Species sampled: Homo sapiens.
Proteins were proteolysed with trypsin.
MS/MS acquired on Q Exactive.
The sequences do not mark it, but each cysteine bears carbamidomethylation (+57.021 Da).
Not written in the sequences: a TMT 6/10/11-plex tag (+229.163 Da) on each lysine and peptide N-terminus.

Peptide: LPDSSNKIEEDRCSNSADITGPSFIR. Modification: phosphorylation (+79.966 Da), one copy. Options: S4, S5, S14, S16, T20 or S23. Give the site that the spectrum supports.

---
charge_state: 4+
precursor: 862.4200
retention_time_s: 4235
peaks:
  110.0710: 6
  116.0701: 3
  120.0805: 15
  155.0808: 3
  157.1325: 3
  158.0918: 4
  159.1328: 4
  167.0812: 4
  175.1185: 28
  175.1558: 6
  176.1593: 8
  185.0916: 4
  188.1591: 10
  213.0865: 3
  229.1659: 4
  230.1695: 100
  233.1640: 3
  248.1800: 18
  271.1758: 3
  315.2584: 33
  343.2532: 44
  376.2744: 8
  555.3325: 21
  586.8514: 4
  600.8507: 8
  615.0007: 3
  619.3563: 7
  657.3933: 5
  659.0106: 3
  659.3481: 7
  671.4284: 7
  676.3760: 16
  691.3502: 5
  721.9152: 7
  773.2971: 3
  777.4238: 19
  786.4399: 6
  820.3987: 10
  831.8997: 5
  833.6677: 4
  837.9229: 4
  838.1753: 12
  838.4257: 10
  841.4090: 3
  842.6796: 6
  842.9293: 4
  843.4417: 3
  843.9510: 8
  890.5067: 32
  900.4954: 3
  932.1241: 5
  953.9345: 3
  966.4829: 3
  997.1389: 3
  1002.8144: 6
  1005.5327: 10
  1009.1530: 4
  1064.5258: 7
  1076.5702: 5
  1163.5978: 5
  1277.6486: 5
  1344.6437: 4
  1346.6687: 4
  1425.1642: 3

Answer: S14 (LPDSSNKIEEDRCS(+79.97)NSADITGPSFIR). Looking at y11 at 1163.5978 and y12 at 1277.6486, the match is with S14, not with S16. With the modification on S14 there is a fit to y8 at 890.5067, y9 at 1005.5327 and y10 at 1076.5702; with it on T20 there is not. Fits S14, not S5: b7²⁺ at 600.8507, b9²⁺ at 721.9152 and b11²⁺ at 843.9510.

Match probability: 98%
Ions assigned: 120.0805 is immonium F; 155.0808 is internal GP; 158.0918 is y1-NH3; 167.0812 is internal PS-H2O; 175.1185 is y1; 185.0916 is internal PS; 213.0865 is internal PD; 230.1695 is cleaved tag; 271.1758 is y2-NH3; 315.2584 is a1; 343.2532 is b1; 555.3325 is b3; 600.8507 is b7²⁺; 615.0007 is b12³⁺; 619.3563 is y5; 657.3933 is b8²⁺; 659.3481 is y6-NH3; 676.3760 is y6; 721.9152 is b9²⁺; 777.4238 is y7; 786.4399 is b10²⁺; 831.8997 is y15-H3PO4²⁺; 837.9229 is precursor-H3PO4⁴⁺; 838.1753 is precursor-H3PO4⁴⁺ 13C; 838.4257 is precursor-H3PO4⁴⁺ 13C2; 843.4417 is b6; 843.9510 is b11²⁺; 890.5067 is y8; 953.9345 is y17-H3PO4²⁺; 1005.5327 is y9; 1076.5702 is y10; 1163.5978 is y11; 1277.6486 is y12; 1346.6687 is y13-H3PO4